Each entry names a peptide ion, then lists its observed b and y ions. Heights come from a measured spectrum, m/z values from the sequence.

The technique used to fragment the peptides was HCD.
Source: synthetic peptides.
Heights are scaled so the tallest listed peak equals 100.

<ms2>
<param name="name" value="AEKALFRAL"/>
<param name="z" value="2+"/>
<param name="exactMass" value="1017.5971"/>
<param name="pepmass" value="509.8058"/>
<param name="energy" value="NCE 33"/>
<masses>132.102 201.087 203.139 329.182 359.240 400.219 408.740 409.766 444.259 474.287 506.309 513.303 619.393 690.430 816.473 818.525 947.567</masses>
<heights>3 9 1 5 5 13 2 30 1 3 27 2 54 100 1 31 2</heights>
<ann>"y1" "b2" "y2" "b3" "y3" "b4" "b7^2" "y7^2" "b8^2" "y8^2" "y4" "b5" "y5" "y6" "b7" "y7" "y8"</ann>
</ms2>

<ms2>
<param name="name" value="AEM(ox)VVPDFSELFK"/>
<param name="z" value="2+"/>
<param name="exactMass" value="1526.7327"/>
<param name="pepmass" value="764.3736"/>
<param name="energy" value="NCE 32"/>
<masses>147.113 201.087 294.181 348.122 407.265 447.191 491.748 536.308 541.282 546.259 623.340 643.312 770.408 885.435 982.488 1081.556 1180.625 1327.660</masses>
<heights>4 7 4 59 7 39 2 3 1 6 5 1 11 3 100 20 8 1</heights>
<ann>"y1" "b2" "y2" "b3" "y3" "b4" "y8^2" "y4" "y9^2" "b5" "y5" "b6" "y6" "y7" "y8" "y9" "y10" "y11"</ann>
</ms2>

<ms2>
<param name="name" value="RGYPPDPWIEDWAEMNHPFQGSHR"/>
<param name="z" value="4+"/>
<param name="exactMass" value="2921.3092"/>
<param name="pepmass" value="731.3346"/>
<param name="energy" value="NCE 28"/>
<masses>175.119 200.109 377.193 392.193 456.231 474.246 485.233 541.775 605.780 606.296 670.302 686.326 705.820 746.338 783.378 798.860 828.411 856.373 920.895 922.409 965.470 969.458 977.437 1082.542</masses>
<heights>20 5 22 16 8 8 12 8 12 9 24 100 32 14 40 42 38 28 63 8 10 40 33 10</heights>
<ann>"y1" "y3^2" "b3" "b7^2" "y4" "b4" "b8^2" "b9^2" "y10^2" "b10^2" "y11^2" "b6" "y12^2" "y18^3" "b7" "y13^2" "y7" "y14^2" "y15^2" "b15^2" "y8" "b8" "y16^2" "b9"</ann>
</ms2>

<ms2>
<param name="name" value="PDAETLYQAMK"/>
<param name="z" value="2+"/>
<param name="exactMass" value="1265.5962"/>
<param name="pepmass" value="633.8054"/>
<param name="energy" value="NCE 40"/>
<masses>147.113 213.087 278.153 284.124 349.190 413.167 477.249 514.214 627.298 640.312 753.396 790.362 854.444 983.487 1054.524 1169.551</masses>
<heights>57 100 26 57 29 18 21 6 10 24 8 4 14 6 6 9</heights>
<ann>"y1" "b2" "y2" "b3" "y3" "b4" "y4" "b5" "b6" "y5" "y6" "b7" "y7" "y8" "y9" "y10"</ann>
</ms2>

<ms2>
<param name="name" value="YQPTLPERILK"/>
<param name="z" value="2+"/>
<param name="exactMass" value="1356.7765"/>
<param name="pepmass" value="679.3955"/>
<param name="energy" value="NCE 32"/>
<masses>147.113 260.197 292.129 378.242 389.182 434.784 485.308 529.382 533.835 597.864 603.314 658.425 755.477 868.561 969.609 985.510 1066.662 1211.678</masses>
<heights>6 2 33 1 1 3 1 2 57 1 1 1 39 9 9 1 100 1</heights>
<ann>"y1" "y2" "b2" "y6^2" "b3" "y7^2" "y8^2" "y4" "y9^2" "y10^2" "b5" "y5" "y6" "y7" "y8" "b8" "y9" "b10"</ann>
</ms2>

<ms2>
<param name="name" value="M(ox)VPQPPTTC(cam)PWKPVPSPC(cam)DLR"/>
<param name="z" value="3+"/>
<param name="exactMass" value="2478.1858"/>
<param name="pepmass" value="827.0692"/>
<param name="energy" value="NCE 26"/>
<masses>175.119 247.111 288.203 472.222 520.763 584.811 818.405 844.398 907.440 943.467 955.966 1004.493 1040.519 1117.048</masses>
<heights>1 11 7 4 1 1 7 6 2 1 6 100 13 48</heights>
<ann>"y1" "b2" "y2" "b4" "y9^2" "y10^2" "b14^2" "y7" "y15^2" "y8" "y16^2" "y17^2" "y9" "y19^2"</ann>
</ms2>

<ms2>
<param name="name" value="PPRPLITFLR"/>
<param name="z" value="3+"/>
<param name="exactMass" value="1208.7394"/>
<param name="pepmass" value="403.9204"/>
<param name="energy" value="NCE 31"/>
<masses>175.119 195.113 224.637 281.179 288.203 337.721 351.214 388.245 430.274 435.271 508.324 518.321 536.319 556.851 561.351 649.403 674.435 762.487 775.482 859.540</masses>
<heights>6 1 1 4 2 2 1 1 1 6 2 1 14 100 8 3 2 1 1 11</heights>
<ann>"y1" "b2" "b4^2" "b5^2" "y2" "b6^2" "b3" "b7^2" "y7^2" "y3" "y8^2" "b9^2" "y4" "y9^2" "b5" "y5" "b6" "y6" "b7" "y7"</ann>
</ms2>

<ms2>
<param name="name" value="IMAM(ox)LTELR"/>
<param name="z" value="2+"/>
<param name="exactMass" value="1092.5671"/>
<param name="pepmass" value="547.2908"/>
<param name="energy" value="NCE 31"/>
<masses>175.119 245.132 288.203 316.169 389.710 417.246 425.229 463.204 490.749 518.293 576.288 631.377 778.413 849.450 980.490</masses>
<heights>9 32 17 9 8 8 12 7 12 31 1 44 26 100 27</heights>
<ann>"y1" "b2" "y2" "b3" "y6^2" "y3" "y7^2" "b4" "y8^2" "y4" "b5" "y5" "y6" "y7" "y8"</ann>
</ms2>

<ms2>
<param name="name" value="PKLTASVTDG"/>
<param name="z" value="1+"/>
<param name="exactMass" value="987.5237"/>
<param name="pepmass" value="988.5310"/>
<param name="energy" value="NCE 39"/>
<masses>191.066 226.155 292.114 339.239 440.287 511.324 598.356 697.424</masses>
<heights>4 100 9 58 12 13 11 6</heights>
<ann>"y2" "b2" "y3" "b3" "b4" "b5" "b6" "b7"</ann>
</ms2>